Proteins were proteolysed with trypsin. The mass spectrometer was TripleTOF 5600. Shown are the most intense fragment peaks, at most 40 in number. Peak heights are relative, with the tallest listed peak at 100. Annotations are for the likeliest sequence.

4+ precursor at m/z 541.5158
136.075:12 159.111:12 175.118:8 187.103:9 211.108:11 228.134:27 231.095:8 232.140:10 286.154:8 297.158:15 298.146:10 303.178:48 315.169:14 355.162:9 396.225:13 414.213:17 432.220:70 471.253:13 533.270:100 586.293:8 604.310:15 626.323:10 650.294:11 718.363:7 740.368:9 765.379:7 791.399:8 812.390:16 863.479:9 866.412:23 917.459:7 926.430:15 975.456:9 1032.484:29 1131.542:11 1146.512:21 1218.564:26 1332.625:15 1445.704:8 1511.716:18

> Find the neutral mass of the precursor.
Neutral mass = 4 × (m/z − 1.00728) = 2162.034 Da.

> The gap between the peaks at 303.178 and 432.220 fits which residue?
With a residue mass of 129.043, glutamate (E) matches the gap of 129.042.

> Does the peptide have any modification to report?
No reportable modification.

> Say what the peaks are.
y1	175.12
y2	232.14
y3	303.18
y4	432.22
y5	533.27
y6	604.31
y15(2+)	765.38
y20(2+)	1032.48
b2	228.13
b3	315.17
b5	471.25
b14	1445.70
b17(2+)	866.41
y3-NH3	286.15
y4-H2O	414.21
y6-H2O	586.29
y15-H2O	1511.72
b2-NH3	211.11
b3-H2O	297.16
b3-NH3	298.15
b4-H2O	396.23
internal TE	231.10
imm Y	136.08

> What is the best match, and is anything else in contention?
VQSVGYGESRPVADNATEAGR
Confidence: 99%

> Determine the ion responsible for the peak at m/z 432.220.
The peak at m/z 432.220 comes from y4, that is, the last 4 residues (EAGR), charge 1+.

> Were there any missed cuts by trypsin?
No missed sites.

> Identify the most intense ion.
The signal at m/z 533.270 corresponds to y5, namely the last 5 residues (TEAGR), charge 1+.

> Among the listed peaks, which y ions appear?
y1, y2, y3, y4, y5, y6, y15 and y20.